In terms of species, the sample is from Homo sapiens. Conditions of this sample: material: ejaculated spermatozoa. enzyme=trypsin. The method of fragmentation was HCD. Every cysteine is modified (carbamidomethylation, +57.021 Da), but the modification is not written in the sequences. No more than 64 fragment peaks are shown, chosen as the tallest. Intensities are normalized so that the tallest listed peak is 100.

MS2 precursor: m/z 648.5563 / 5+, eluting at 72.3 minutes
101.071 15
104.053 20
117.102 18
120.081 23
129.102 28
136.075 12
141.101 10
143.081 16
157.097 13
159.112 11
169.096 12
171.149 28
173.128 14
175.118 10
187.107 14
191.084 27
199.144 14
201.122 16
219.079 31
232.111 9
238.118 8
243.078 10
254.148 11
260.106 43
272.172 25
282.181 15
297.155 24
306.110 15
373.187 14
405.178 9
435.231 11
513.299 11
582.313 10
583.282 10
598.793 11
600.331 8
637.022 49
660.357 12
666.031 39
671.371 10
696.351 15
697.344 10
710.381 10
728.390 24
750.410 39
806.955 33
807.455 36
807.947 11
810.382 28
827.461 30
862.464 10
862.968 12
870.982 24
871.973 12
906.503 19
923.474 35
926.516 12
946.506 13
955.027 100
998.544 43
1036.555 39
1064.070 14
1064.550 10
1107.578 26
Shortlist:
1) ISALQSAGVVVSMSPAQLGTTIYKEFEKRK (99%)
Modified residues: none | Molecular formula: C144H240N38O44S | Error: +0.6 ppm | Cleavages seen: 15 of 29 | Protein match: Succinate--CoA ligase [ADP/GDP-forming] subunit alpha, mitochondrial (SUCLG1, P53597) | Location: 315-344 | Order not shown by the fragments: I1-S2, A3-Q5, G19-K30
Peak annotations: 750.410 y12 2+; 806.955 y13 2+; 870.982 y14 2+; 906.503 y15 2+; 955.027 y16 2+; 637.022 y16 3+; 998.544 y17 2+; 666.031 y17 3+; 1064.070 y18 2+; 1107.578 y19 2+; 201.122 b2; 513.299 b5; 600.331 b6; 671.371 b7; 728.390 b8; 827.461 b9; 926.516 b10; 129.102 y1-H2O; 862.464 y14-NH3 2+; 946.506 y16-NH3 2+; 254.148 b3-H2O; 710.381 b8-H2O; 173.128 a2; 141.101 int(PA-CO); 157.097 int(GV); 159.112 int(VS-CO); 169.096 int(PA); 171.149 int(VV-CO); 187.107 int(VS); 191.084 int(SM-CO); 199.144 int(VV); 219.079 int(SM); 297.155 int(PAQ); 306.110 int(SMS); 405.178 int(VSMS); 101.071 imm Q; 104.053 imm M; 120.081 imm F; 136.075 imm Y; 807.455 y13 2+ M+1; 862.968 y14-NH3 2+ M+1